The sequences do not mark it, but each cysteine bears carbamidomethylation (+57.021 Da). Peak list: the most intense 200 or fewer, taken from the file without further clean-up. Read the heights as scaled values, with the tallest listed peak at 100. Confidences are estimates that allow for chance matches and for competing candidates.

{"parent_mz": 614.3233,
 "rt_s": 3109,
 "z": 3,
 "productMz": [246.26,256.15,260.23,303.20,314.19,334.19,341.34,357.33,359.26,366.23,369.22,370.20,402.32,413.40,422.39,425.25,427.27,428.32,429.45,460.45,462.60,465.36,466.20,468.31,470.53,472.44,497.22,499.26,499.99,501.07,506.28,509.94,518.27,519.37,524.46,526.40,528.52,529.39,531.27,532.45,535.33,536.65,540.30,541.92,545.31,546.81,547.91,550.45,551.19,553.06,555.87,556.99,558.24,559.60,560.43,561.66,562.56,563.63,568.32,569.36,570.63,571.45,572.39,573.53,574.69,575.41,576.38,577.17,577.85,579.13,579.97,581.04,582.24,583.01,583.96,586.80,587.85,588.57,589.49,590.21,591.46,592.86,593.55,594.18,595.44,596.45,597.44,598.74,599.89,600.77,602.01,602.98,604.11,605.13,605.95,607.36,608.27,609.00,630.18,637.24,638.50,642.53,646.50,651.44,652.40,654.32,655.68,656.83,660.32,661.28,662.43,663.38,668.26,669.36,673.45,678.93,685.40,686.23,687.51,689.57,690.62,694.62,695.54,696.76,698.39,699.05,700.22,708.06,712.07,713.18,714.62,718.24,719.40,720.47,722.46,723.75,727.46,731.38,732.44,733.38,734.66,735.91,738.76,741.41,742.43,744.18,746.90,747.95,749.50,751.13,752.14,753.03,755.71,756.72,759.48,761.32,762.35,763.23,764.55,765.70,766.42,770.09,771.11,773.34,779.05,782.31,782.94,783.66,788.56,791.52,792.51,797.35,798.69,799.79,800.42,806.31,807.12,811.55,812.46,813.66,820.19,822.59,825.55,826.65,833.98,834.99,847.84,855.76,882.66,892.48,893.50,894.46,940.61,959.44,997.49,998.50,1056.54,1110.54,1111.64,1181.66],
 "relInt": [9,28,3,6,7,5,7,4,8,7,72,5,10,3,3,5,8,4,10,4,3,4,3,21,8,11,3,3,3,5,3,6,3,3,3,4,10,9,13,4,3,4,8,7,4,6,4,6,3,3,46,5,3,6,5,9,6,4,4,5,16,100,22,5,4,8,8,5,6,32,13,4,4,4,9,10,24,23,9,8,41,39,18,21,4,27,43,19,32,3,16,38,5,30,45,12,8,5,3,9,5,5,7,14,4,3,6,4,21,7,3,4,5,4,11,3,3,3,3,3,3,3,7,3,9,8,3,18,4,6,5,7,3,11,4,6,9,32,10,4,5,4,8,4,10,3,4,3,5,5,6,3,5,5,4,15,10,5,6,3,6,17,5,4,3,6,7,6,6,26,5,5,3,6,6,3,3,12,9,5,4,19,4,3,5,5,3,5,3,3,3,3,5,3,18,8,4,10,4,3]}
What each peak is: 555.87 is b10++ | 591.46 is b11++ | 731.38 is y6 | 660.32 is y5 | 708.06 is y12++ | 997.49 is b9 | 770.09 is b14++ | 651.44 is y11++ or b6-H2O | 531.27 is y4 | 472.44 is y12+++ | 720.47 is b13++ | 732.44 is y6 isotope | 402.32 is y3 | 1110.54 is b10 | 586.80 is y10++ | 540.30 is b5 | 427.27 is b4 | 998.50 is b9 isotope | 661.28 is y5 isotope | 314.19 is b3 | 303.20 is y2 | 1111.64 is b10 isotope | 532.45 is y4 isotope | 1181.66 is b11
Leading candidate: [Carbamyl]-AQALLERDGLAEEVQR
Assignment confidence: high
Other possibilities: none
Theoretical neutral mass: 1839.9439 Da
Precursor mass error: +2.3 ppm
Species: Mus musculus
Observed mass: 1839.948 Da
Residues whose order the peaks leave open: A1-A3, R7-G9, Q15-R16

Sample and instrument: This one is from Mus musculus. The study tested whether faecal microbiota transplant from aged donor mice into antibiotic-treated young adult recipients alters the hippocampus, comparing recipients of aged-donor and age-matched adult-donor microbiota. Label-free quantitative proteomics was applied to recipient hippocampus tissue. The proteins were cleaved with trypsin. Mass spectrometer: Orbitrap Fusion ETD. Fragmentation method: CID. Fragments were measured at unit resolution, so match them within 0.5 m/z.